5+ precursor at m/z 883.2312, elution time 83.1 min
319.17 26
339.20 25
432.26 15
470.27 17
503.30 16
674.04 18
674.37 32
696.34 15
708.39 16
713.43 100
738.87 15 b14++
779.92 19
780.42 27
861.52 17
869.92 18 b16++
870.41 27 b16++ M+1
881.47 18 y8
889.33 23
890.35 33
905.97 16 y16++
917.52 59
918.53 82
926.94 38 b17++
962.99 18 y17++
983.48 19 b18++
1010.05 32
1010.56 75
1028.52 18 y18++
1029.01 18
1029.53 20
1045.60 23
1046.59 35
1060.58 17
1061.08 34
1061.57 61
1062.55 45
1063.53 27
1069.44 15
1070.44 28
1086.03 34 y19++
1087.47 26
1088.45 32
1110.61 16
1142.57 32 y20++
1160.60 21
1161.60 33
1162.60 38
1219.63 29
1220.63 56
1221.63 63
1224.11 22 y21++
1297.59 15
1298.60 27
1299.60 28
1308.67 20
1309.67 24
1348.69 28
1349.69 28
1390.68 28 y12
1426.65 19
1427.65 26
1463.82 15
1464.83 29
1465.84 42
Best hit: IPVDASKPNPNDVEFDNLYLDMNGIIHPC(pam)THPEDKPAPK - 35%
Precursor neutral mass: 4411.120 Da

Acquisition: The biological source of the sample is Homo sapiens. Enzyme used for proteolysis: trypsin. Peptides were fragmented with HCD and the spectra were recorded on Q Exactive HF.